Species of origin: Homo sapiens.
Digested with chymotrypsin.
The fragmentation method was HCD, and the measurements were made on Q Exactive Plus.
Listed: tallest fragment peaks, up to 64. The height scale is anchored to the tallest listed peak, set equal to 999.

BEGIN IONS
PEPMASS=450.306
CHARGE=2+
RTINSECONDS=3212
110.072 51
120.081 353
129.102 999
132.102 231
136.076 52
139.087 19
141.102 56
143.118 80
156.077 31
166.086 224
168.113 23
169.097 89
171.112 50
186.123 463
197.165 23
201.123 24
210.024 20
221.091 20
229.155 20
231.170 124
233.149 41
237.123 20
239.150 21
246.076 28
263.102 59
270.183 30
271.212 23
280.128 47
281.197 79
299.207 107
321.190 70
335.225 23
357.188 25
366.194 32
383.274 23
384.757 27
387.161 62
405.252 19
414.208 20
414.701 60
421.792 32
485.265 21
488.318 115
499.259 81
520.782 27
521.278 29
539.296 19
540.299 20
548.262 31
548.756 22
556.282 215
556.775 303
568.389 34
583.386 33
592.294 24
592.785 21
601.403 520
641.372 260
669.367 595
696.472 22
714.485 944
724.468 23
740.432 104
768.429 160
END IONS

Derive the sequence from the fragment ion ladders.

With a charge of 2+, the precursor at m/z 450.306 amounts to 898.597 Da as a neutral molecule.

Series: y; read from: C-terminus; start: water plus a proton (19.018):
y1 132.102: +113.084 = L/I
y2 233.149: +101.047 = T
y4 488.318: +255.169 = maybe R + V; order not shown
y5 601.403: +113.085 = L/I
y6 714.485: +113.082 = L/I
From the final y ion to the full peptide (MH+): 185.12 = maybe G + K; order not shown

From the N-terminus, the b series, with one proton (1.007) as its origin:
b2 186.123: +185.116 = maybe G + K; order not shown
b3 299.207: +113.084 = L/I
b5 568.389: +269.182 = maybe L/I + R; order not shown
Last b -> MH+ - H2O (whole peptide): 313.21 = an unassigned stretch

The complement of y 488.318 lies 156.10 from b 568.389: R
The complement of y 233.149 lies 99.07 from b 568.389: V

From these steps alone: <185.116>LLRVTL. Leu and Ile weigh the same, so both are written L.

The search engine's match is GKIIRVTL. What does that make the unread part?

185.116 = GK (calculated 185.116)
Total: 898.596 Da calculated, 898.597 Da from the precursor.

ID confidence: 99%
Labelled peaks: 132.102 (y1+), 233.149 (y2+), 488.318 (y4+), 601.403 (y5+), 714.485 (y6+), 421.792 (y7++), 186.123 (b2+), 299.207 (b3+), 568.389 (b5+), 384.757 (b7++), 583.386 (y5-H2O+), 696.472 (y6-H2O+), 168.113 (b2-H2O+), 169.097 (b2-NH3+), 281.197 (b3-H2O+), 271.212 (a3+), 383.274 (internal IIR)